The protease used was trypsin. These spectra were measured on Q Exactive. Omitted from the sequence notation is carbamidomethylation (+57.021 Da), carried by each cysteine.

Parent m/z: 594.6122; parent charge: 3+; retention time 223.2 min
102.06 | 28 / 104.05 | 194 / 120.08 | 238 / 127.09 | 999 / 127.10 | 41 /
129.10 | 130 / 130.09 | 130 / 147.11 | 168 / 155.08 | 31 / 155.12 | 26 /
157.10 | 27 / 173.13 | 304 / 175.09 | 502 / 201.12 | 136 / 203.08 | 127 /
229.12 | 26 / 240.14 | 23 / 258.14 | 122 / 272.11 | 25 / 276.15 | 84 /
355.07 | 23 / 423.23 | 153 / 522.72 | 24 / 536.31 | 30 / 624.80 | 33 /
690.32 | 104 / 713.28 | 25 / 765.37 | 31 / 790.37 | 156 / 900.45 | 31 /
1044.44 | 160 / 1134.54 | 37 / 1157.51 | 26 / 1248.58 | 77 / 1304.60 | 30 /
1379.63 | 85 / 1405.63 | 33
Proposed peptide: AMSIMNSFINDIFEK + a sodium ion in place of a proton (+21.982 Da) (site open)
Reliability: 0.90
Neutral mass: 1780.815 Da
What each peak is: 147.11 = y(1) | 276.15 = y(2) | 423.23 = y(3) | 536.31 = y(4) | 900.45 = y(7) | 1134.54 = y(9) | 1248.58 = y(10) | 624.80 = y(10)^2+ | 1379.63 = y(11) | 690.32 = y(11)^2+ | 790.37 = y(13)^2+ | 203.08 = b(2) | 129.10 = y(1)-18 | 130.09 = y(1)-17 | 258.14 = y(2)-18 | 272.11 = b(3)-18 | 175.09 = a(2) | 173.13 = int(SI-28) | 201.12 = int(SI) | 102.06 = imm. E | 104.05 = imm. M | 120.08 = imm. F